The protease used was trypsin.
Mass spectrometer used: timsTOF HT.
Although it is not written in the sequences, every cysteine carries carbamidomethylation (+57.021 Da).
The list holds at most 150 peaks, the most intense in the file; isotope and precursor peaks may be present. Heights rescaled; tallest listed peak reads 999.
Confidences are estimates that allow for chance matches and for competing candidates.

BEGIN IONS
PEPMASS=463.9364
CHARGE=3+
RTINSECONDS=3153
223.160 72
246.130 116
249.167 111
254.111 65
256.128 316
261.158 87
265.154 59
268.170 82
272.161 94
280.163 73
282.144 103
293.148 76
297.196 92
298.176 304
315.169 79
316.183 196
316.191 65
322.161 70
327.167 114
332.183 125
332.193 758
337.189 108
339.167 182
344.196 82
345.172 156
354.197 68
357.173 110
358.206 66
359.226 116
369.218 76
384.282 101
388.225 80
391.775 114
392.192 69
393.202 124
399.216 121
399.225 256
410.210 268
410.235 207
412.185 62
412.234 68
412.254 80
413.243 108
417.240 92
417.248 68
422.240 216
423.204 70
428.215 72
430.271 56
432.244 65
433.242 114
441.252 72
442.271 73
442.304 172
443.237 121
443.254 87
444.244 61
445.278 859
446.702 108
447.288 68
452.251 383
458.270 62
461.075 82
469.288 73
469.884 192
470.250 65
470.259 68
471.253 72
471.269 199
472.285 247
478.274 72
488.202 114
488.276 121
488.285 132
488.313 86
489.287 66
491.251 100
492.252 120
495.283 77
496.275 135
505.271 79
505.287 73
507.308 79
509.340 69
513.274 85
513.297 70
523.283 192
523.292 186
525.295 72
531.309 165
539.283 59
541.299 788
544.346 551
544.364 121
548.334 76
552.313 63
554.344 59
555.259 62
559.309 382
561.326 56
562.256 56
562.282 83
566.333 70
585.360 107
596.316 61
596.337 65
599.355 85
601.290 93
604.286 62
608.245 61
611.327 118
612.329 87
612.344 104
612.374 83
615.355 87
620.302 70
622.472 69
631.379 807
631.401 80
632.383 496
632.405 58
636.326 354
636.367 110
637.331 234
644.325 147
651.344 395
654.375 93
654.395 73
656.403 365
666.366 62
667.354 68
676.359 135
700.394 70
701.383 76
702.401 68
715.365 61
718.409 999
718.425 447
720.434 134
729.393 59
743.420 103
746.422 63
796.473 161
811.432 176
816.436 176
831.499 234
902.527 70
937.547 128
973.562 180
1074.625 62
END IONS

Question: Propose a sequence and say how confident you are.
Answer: TTLTAAISSVLANK
Reliability: very high

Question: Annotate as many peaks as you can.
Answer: 261.158 y2+, 272.161 internal AIS, 298.176 b3-H2O+, 315.169 y3-NH3+, 316.183 b3+, 332.193 y3+, 399.225 b4-H2O+, 417.240 b4+, 443.254 y9-NH3++, 445.278 y4+, 458.270 precursor-NH3+++, 470.259 b5-H2O+, 478.274 y10-H2O++, 488.276 b5+, 541.299 b6-H2O+, 544.346 y5+, 559.309 b6+, 585.360 y12-H2O++, 631.379 y6+, 632.383 y6+ 13C, 636.367 y13-NH3++, 654.375 b7-H2O+, 700.394 y7-H2O+, 701.383 y7-NH3+, 718.409 y7+, 831.499 y8+, 902.527 y9+, 973.562 y10+, 1074.625 y11+